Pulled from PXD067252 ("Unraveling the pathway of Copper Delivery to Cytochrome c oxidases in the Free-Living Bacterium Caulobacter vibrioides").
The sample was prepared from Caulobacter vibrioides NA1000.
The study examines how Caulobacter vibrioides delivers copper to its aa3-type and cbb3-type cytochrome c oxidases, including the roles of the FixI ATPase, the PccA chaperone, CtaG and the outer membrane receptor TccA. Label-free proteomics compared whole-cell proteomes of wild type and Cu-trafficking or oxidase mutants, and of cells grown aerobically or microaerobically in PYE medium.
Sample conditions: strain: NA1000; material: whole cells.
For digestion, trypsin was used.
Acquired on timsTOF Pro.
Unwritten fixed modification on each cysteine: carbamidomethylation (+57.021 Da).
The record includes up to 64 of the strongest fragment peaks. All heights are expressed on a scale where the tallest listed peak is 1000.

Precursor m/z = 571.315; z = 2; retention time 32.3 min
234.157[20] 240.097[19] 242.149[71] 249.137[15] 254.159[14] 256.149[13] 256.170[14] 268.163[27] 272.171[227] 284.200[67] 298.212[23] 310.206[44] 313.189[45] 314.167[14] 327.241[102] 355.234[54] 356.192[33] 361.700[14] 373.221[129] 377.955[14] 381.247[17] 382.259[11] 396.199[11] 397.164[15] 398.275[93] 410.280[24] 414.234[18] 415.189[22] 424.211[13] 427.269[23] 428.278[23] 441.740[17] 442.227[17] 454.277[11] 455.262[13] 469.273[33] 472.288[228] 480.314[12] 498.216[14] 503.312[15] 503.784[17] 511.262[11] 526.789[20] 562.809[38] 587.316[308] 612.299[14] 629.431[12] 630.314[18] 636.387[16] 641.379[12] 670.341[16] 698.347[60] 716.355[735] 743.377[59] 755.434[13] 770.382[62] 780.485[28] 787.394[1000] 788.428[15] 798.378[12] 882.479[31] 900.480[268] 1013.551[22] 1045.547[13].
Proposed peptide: AGLLAEDVTPR
Chance of being right: 99%
Modifications: none | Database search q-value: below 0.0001 | Source protein: Nucleoside triphosphate pyrophosphatase (CC_0002, Q9AC58) | Location: 40-50 | Species: Caulobacter vibrioides | Order not fixed by the main ion series: A1-G2, P10-R11
Marked peaks: 242.149 [b3], 254.159 [y2-H2O], 272.171 [y2], 298.212 [internal LLA], 327.241 [a4], 355.234 [b4], 356.192 [y3-NH3], 373.221 [y3], 441.740 [y8-H2O(2+)], 442.227 [y8-NH3(2+)], 454.277 [y4-H2O], 455.262 [y4-NH3], 472.288 [y4], 526.789 [y10-H2O(2+)], 587.316 [y5], 670.341 [b7], 698.347 [y6-H2O], 716.355 [y6], 787.394 [y7], 882.479 [y8-H2O], 900.480 [y8], 1013.551 [y9]